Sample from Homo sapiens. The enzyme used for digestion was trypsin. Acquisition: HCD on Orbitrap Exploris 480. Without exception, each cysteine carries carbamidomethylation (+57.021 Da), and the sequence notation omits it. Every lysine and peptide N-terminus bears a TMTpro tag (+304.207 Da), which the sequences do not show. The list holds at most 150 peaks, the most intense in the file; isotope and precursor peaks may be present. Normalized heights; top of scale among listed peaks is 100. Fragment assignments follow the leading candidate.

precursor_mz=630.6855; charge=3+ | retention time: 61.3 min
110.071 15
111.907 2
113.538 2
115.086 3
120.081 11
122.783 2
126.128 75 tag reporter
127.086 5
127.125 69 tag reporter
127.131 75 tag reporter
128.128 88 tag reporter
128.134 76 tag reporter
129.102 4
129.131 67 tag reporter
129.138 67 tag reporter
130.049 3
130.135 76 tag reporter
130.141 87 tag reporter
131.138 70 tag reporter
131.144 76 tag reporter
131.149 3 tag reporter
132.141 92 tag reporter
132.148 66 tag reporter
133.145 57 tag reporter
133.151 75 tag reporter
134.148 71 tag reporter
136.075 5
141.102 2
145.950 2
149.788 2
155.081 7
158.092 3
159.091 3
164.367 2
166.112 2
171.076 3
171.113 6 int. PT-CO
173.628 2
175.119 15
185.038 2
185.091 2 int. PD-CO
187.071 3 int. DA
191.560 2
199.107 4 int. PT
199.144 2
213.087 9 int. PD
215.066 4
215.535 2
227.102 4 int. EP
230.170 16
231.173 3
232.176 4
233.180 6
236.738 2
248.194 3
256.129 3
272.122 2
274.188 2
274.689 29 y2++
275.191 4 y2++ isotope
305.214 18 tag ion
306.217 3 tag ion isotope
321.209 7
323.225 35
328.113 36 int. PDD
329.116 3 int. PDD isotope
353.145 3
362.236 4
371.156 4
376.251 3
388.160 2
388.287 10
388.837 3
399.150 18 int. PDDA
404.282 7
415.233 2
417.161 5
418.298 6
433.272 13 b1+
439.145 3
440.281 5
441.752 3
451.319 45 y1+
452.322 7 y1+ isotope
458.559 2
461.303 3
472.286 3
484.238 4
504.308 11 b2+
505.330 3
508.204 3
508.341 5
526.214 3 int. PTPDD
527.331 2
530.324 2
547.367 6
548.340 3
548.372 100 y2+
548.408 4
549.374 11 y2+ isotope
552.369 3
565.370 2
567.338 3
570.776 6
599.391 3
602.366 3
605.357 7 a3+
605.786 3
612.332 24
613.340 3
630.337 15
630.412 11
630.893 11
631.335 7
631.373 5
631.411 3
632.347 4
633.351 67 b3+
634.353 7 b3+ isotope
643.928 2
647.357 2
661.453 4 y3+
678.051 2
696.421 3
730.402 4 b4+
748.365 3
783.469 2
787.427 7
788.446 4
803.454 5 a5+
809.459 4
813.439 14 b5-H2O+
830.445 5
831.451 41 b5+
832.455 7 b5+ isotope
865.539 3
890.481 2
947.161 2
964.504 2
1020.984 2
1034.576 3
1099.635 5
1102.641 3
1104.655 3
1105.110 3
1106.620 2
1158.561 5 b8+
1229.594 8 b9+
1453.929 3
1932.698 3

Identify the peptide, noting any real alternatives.
QAEPTPDDALPK (prob. 0.99)

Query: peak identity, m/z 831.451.
m/z 831.451 is identified as b5+, representing the first 5 residues (QAEPT), charge 1+.

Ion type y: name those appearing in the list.
y1, y2 and y3.

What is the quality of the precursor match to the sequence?
The error is -2.4 ppm relative to the theoretical m/z of 630.6870.